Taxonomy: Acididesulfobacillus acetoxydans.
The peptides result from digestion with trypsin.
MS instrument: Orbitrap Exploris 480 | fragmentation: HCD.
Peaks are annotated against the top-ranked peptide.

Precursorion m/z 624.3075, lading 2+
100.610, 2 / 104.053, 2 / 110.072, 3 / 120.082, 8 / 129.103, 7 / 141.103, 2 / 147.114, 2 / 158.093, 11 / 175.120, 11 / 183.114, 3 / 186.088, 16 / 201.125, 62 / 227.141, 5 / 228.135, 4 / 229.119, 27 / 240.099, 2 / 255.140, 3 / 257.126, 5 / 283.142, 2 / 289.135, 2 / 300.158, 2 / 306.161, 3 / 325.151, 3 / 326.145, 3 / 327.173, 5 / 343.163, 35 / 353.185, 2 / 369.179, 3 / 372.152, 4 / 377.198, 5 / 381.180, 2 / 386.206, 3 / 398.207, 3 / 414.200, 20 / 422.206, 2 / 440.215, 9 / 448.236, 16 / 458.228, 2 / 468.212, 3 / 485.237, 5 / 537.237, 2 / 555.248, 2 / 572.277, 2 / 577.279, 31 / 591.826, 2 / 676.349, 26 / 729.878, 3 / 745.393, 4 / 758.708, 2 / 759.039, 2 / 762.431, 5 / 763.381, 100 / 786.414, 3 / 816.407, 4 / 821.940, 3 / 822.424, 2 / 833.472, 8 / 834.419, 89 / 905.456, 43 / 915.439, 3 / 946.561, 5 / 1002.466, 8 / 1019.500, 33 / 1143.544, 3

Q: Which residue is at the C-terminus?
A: Arginine [R].

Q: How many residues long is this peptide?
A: 12 residues long.

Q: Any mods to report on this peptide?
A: None to report.

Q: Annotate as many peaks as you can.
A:
104.053: immonium M
158.093: y1-NH3+
175.120: y1+
186.088: NA internal
201.125: a2+
228.135: LN internal
229.119: b2+
257.126: NAA internal
289.135: y2-NH3+
300.158: VEA internal
306.161: y2+
325.151: b3-H2O+
343.163: b3+
377.198: y3+
386.206: a4+
414.200: b4+
448.236: y4+
468.212: b5-NH3+
485.237: b5+
555.248: b6-NH3+
577.279: y5+
676.349: y6+
763.381: y7+
816.407: y8-H2O+
834.419: y8+
905.456: y9+
1002.466: y10-NH3+
1019.500: y10+

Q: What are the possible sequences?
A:
1. DLNAASVEAAMR, probability 99%

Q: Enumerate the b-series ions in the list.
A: b2, b3, b4 and b5.

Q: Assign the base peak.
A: At m/z 763.381 the ion is y7+, which denotes the last 7 residues (SVEAAMR), charge 1+.